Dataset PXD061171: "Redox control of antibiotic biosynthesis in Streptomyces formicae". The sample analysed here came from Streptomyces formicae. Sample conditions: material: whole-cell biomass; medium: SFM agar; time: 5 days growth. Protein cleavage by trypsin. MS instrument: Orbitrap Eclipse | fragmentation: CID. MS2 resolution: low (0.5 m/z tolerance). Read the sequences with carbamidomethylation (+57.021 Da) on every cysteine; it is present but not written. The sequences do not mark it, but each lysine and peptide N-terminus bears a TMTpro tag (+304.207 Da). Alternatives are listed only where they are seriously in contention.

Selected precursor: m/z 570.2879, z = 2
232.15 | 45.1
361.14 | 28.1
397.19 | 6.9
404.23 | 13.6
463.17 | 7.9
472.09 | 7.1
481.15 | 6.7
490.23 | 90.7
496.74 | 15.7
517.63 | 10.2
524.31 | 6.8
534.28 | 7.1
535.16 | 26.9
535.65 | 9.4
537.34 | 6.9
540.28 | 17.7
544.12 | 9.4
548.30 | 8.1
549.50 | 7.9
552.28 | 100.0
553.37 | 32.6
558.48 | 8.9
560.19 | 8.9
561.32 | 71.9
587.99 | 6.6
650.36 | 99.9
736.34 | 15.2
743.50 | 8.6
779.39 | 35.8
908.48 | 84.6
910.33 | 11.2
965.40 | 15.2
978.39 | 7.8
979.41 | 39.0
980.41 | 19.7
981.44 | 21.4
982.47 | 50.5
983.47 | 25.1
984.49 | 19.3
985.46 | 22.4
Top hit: VMDEEGR
Confidence: confident
Modified residues: only the fixed ones; Chemical formula: C40[13C]7H79N11[15N]2O17S; Monoisotopic mass: 1138.5613 Da; Precursor mass error: -0.1 ppm; Matched intensity: 49%; Stretches of unproven order: M2-D3
Labelled peaks:
mz,ion
650.36,b3
490.23,y4
908.48,b5
561.32,precursor-H2O++
232.15,y2
779.39,b4
361.14,y3
736.34,y6
965.40,b6
404.23,b1
472.09,y4-H2O